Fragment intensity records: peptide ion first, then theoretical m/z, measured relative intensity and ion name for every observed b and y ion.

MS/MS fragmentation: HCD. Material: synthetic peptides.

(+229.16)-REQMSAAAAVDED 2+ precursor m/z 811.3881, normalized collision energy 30
mz 263.087 abund 128 (y2) / mz 378.114 abund 149 (y3) / mz 466.745 abund 64 (b6++) / mz 477.183 abund 64 (y4) / mz 502.263 abund 213 (b7++) /
mz 537.782 abund 553 (b8++) / mz 548.220 abund 64 (y5) / mz 573.300 abund 872 (b9++) / mz 622.835 abund 510 (b10++) / mz 680.348 abund 999 (b11++) /
mz 744.869 abund 319 (b12++) / mz 1003.519 abund 85 (b7) / mz 1074.556 abund 106 (b8) / mz 1145.594 abund 128 (b9) / mz 1244.662 abund 64 (b10)

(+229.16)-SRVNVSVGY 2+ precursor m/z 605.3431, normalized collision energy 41
mz 182.081 abund 848 (y1) / mz 239.103 abund 659 (y2) / mz 317.202 abund 57 (b1) / mz 343.711 abund 603 (b4++) / mz 393.245 abund 264 (b5++) /
mz 436.761 abund 999 (b6++) / mz 473.303 abund 132 (b2) / mz 486.295 abund 170 (b7++) / mz 514.806 abund 151 (b8++) / mz 572.372 abund 94 (b3) /
mz 686.415 abund 396 (b4) / mz 785.483 abund 189 (b5) / mz 872.515 abund 547 (b6) / mz 971.584 abund 94 (b7) / mz 1028.605 abund 94 (b8)

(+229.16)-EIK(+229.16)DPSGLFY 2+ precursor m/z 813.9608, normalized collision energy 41
mz 182.081 abund 91 (y1) / mz 329.150 abund 151 (y2) / mz 359.213 abund 696 (b1) / mz 472.297 abund 545 (b2) / mz 521.321 abund 61 (b5++) /
mz 564.837 abund 424 (b6++) / mz 593.348 abund 999 (b7++) / mz 649.890 abund 272 (b8++) / mz 683.340 abund 30 (y6) / mz 723.424 abund 61 (b9++) /
mz 829.555 abund 91 (b3) / mz 944.582 abund 393 (b4) / mz 1041.635 abund 30 (b5) / mz 1185.688 abund 91 (b7)

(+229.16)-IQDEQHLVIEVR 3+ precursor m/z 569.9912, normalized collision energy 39
mz 175.119 abund 500 (y1) / mz 274.187 abund 818 (y2) / mz 343.254 abund 484 (b1) / mz 403.230 abund 106 (y3) / mz 433.266 abund 121 (y7++) /
mz 471.313 abund 182 (b2) / mz 490.754 abund 545 (b6++) / mz 516.314 abund 394 (y4) / mz 547.296 abund 197 (b7++) / mz 561.817 abund 30 (y9++) /
mz 586.340 abund 711 (b3) / mz 596.830 abund 106 (b8++) / mz 615.382 abund 999 (y5) / mz 715.382 abund 515 (b4) / mz 728.466 abund 787 (y6) /
mz 843.441 abund 999 (b5) / mz 865.525 abund 227 (y7) / mz 980.500 abund 45 (b6)

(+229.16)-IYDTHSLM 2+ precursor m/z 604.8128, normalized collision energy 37
mz 150.058 abund 40 (y1) / mz 263.142 abund 20 (y2) / mz 343.254 abund 110 (b1) / mz 430.229 abund 300 (b5++) / mz 473.745 abund 290 (b6++) /
mz 487.233 abund 20 (y4) / mz 506.318 abund 70 (b2) / mz 530.287 abund 30 (b7++) / mz 588.281 abund 10 (y5) / mz 621.345 abund 999 (b3) /
mz 722.392 abund 959 (b4) / mz 859.451 abund 50 (b5) / mz 946.483 abund 10 (b6)

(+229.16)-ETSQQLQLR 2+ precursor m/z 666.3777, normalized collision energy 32
mz 175.119 abund 649 (y1) / mz 288.203 abund 130 (y2) / mz 359.213 abund 420 (b1) / mz 416.262 abund 70 (y3) / mz 460.260 abund 220 (b2) /
mz 547.292 abund 220 (b3) / mz 675.351 abund 500 (b4) / mz 785.463 abund 130 (y6) / mz 803.410 abund 999 (b5) / mz 872.495 abund 340 (y7) /
mz 916.494 abund 659 (b6) / mz 973.543 abund 839 (y8) / mz 1044.552 abund 649 (b7) / mz 1157.636 abund 360 (b8)

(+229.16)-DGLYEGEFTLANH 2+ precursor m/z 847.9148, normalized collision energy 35
mz 156.077 abund 999 (y1) / mz 270.120 abund 390 (y2) / mz 341.157 abund 200 (y3) / mz 345.197 abund 180 (b1) / mz 402.219 abund 90 (b2) /
mz 454.241 abund 60 (y4) / mz 515.303 abund 270 (b3) / mz 555.289 abund 40 (y5) / mz 678.366 abund 240 (b4) / mz 807.409 abund 350 (b5) /
mz 864.430 abund 200 (b6) / mz 993.473 abund 569 (b7) / mz 1140.541 abund 220 (b8) / mz 1241.589 abund 220 (b9) / mz 1354.673 abund 110 (b10) /
mz 1425.710 abund 80 (b11) / mz 1539.753 abund 60 (b12)

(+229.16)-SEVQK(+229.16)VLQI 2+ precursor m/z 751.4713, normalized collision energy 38
mz 260.160 abund 40 (y2) / mz 317.202 abund 150 (b1) / mz 373.245 abund 10 (y3) / mz 446.245 abund 340 (b2) / mz 515.818 abund 749 (b5++) /
mz 545.313 abund 190 (b3) / mz 565.353 abund 999 (b6++) / mz 621.895 abund 869 (b7++) / mz 673.372 abund 190 (b4) / mz 685.924 abund 649 (b8++) /
mz 829.571 abund 70 (y5) / mz 957.629 abund 70 (y6) / mz 1030.630 abund 50 (b5) / mz 1056.698 abund 60 (y7) / mz 1129.698 abund 40 (b6) /
mz 1185.740 abund 50 (y8) / mz 1242.782 abund 20 (b7)

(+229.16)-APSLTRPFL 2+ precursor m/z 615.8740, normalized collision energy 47
mz 132.102 abund 20 (y1) / mz 279.170 abund 290 (y2) / mz 301.207 abund 999 (b1) / mz 376.223 abund 300 (y3) / mz 417.248 abund 20 (y7++) /
mz 428.266 abund 60 (b6++) / mz 476.793 abund 10 (b7++) / mz 485.292 abund 569 (b3) / mz 532.324 abund 50 (y4) / mz 598.376 abund 290 (b4) /
mz 633.372 abund 60 (y5) / mz 699.424 abund 110 (b5) / mz 746.456 abund 30 (y6) / mz 833.488 abund 50 (y7) / mz 930.541 abund 140 (y8)